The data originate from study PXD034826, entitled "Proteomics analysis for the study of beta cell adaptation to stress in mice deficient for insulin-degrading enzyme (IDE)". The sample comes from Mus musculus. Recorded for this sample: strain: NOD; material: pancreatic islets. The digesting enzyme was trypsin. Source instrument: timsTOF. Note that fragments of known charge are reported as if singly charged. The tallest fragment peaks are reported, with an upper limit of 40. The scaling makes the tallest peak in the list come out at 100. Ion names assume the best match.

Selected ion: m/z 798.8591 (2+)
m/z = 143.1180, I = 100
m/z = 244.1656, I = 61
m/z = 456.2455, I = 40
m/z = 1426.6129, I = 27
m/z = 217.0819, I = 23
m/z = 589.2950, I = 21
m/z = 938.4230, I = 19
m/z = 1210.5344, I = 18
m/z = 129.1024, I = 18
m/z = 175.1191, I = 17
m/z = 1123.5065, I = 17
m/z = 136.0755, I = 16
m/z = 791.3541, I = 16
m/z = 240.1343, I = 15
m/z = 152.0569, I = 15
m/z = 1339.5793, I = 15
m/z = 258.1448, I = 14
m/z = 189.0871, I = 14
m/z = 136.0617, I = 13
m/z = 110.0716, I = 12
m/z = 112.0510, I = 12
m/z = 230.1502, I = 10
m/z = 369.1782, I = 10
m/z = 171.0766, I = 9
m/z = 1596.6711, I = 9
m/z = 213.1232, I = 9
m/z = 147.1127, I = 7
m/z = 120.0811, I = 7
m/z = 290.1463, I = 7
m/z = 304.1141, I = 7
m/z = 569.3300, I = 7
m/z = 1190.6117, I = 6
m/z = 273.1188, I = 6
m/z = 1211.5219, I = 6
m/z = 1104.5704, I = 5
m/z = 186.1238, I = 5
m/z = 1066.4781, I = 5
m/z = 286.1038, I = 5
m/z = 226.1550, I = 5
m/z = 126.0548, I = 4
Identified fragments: y1 +R at 175.1191, y2 +D at 290.1463, y5 +GLE at 589.2950, y7 +SD at 791.3541, y8 +F at 938.4230, y9 +Q at 1066.4781, y10 +G at 1123.5065, y11 +S at 1210.5344, y12 +E at 1339.5793, y13 +S at 1426.6129, b2 +[Carbamidomethyl]-IS at 258.1448, y2-NH3 at 273.1188, b2-H2O at 240.1343, b3-H2O at 369.1782, a1 at 143.1180, a2 at 230.1502, SE-CO internal at 189.0871, SE internal at 217.0819, SES-H2O internal at 286.1038, SES internal at 304.1141, F immonium at 120.0811
Interpretation: [Carbamidomethyl]-ISESGQFSDGLEDR
Estimated confidence: leaning